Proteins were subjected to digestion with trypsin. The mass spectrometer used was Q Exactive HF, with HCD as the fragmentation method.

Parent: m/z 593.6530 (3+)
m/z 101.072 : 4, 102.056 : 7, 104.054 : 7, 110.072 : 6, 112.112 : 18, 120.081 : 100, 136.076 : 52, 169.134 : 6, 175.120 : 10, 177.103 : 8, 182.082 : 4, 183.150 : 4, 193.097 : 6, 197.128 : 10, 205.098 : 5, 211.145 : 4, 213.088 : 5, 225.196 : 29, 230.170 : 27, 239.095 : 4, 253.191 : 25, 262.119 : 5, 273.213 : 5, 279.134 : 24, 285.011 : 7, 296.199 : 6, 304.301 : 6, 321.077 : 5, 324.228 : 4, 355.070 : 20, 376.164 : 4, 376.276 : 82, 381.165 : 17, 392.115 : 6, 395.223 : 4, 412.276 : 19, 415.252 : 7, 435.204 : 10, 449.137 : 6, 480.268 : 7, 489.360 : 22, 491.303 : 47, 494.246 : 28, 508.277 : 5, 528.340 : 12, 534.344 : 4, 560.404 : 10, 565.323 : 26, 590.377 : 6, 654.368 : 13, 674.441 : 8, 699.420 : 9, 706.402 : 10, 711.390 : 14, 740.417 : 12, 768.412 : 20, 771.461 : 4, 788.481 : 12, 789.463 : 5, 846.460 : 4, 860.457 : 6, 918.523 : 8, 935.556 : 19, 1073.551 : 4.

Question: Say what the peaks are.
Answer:
y1 376.276
y2 491.303
y3 654.368
y4 711.390
y5 768.412
y8 1073.551
b1 381.165
b2 494.246
b4 706.402
b6-H2O 846.460
a3 565.323
GF-CO internal 177.103
GF internal 205.098
GFG internal 262.119
imm(F) 120.081
imm(Y) 136.076
tag ion 230.170

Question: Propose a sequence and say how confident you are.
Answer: (+229.16)-C(+47.98)LVLTGFGGYDK(+229.16), probability 90%

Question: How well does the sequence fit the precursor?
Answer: That is an error of +2.6 ppm, since the calculated m/z is 593.6515.